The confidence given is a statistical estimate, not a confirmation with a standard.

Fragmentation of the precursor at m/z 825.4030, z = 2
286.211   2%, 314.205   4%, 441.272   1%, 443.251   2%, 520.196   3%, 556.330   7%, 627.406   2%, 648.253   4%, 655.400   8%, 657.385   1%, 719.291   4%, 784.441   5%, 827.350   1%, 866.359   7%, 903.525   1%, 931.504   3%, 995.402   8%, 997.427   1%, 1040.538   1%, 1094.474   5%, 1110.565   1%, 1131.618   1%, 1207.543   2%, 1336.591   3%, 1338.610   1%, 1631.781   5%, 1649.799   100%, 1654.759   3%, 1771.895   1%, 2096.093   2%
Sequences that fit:
* VK(hib)ELVEFAQDDDR (confidence 90%)
Calculated monoisotopic mass: 1648.7944 Da | Matched intensity: 89% | Measured neutral mass: 1648.791 Da | Residues the ladder does not order: V1-K2, D10-R13
Assigned peaks: a2 286.211 | b2 314.205 | b3 443.251 | y4 520.196 | b4 556.330 | a5 627.406 | y5 648.253 | b5 655.400 | y6 719.291 | b6 784.441 | y7 866.359 | b7 931.504 | y8 995.402 | y9 1094.474 | y10 1207.543 | y11 1336.591 | p 1649.799

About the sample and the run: The biological source of the sample is Mus musculus. Conditions of this sample: material: kidney. The digest was prepared with trypsin. The spectra were recorded on timsTOF Pro. Fragment m/z values are singly charged equivalents where a charge could be assigned, and as recorded otherwise.